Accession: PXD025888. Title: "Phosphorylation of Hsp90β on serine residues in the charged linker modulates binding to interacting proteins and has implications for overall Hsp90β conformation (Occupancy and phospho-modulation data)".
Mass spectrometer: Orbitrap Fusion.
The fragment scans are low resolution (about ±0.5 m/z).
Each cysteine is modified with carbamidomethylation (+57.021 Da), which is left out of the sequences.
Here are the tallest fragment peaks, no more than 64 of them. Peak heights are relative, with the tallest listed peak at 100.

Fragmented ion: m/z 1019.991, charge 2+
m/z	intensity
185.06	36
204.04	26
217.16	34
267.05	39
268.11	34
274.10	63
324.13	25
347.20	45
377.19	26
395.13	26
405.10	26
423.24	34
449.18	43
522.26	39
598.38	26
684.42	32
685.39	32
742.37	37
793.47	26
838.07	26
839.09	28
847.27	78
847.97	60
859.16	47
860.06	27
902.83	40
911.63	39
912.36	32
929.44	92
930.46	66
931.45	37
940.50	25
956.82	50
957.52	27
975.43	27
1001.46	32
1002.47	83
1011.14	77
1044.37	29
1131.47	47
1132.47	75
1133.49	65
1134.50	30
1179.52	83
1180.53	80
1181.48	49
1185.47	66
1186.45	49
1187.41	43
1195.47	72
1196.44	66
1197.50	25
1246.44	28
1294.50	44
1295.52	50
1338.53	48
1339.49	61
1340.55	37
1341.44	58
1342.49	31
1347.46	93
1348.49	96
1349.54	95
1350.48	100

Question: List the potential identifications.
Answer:
1. SEEPLK(+8.01)TDSSASNSNSELK(+8.01): 99%

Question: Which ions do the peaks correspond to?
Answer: 217.16 -> b2+ | 598.38 -> y5+ | 742.37 -> y14++ | 793.47 -> b7+ | 940.50 -> y9-NH3+ | 957.52 -> y9+ | 1011.14 -> p-H2O++ | 1044.37 -> y10+ | 1131.47 -> y11+ | 1246.44 -> y12+ | 1347.46 -> y13+ | 1348.49 -> y13+ isotope

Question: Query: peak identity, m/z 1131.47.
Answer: Peak at m/z 1131.47, assigned y11+: the last 11 residues (SSASNSNSELK), charge 1+.

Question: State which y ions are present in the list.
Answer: y5, y9, y10, y11, y12, y13 and y14.